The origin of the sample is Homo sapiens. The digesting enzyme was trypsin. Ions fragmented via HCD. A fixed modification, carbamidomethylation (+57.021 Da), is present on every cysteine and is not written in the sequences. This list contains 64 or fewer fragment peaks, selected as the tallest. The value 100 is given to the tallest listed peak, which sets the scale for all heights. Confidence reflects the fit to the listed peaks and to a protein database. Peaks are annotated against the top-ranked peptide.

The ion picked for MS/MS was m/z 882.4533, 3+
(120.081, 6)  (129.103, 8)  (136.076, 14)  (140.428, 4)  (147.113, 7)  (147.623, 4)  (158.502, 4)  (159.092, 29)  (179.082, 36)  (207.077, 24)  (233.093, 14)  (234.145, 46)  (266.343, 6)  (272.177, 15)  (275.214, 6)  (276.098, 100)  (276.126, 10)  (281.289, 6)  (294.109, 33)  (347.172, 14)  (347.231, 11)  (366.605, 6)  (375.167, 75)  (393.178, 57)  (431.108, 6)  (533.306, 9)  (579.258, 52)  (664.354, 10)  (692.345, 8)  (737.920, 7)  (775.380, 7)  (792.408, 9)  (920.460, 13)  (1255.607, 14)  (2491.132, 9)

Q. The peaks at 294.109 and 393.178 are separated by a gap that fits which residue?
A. The residue matching the gap of 99.069 is valine (V), residue mass 99.068.

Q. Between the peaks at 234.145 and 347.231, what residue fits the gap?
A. Delta = 113.086; match: leucine or isoleucine (L/I) (residue mass 113.084).

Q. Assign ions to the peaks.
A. 147.11: y1 +K, 234.15: y2 +S, 347.23: y3 +I, 533.31: y4 +W, 664.35: y5 +M, 792.41: y6 +Q, 920.46: y7 +Q, 1255.61: y10 +STF, 207.08: b1 +[Carbamyl]-Y, 294.11: b2 +S, 393.18: b3 +V, 579.26: b4 +W, 692.35: b5 +I, 129.10: y1-H2O, 775.38: y6-NH3, 276.10: b2-H2O, 375.17: b3-H2O, 179.08: a1, 120.08: imm(F), 136.08: imm(Y), 159.09: imm(W)

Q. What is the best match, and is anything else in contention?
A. [Carbamyl]-YSVWIGGSILASLSTFQQMWISK
Chance of being right: 0.99

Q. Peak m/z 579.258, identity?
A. The ion b4 accounts for m/z 579.258: the first 4 residues (YSVW), charge 1+.

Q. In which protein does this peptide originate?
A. Actin, cytoplasmic 2 (ACTG1, P63261), residues 337 to 359 (shared; other genes: 5).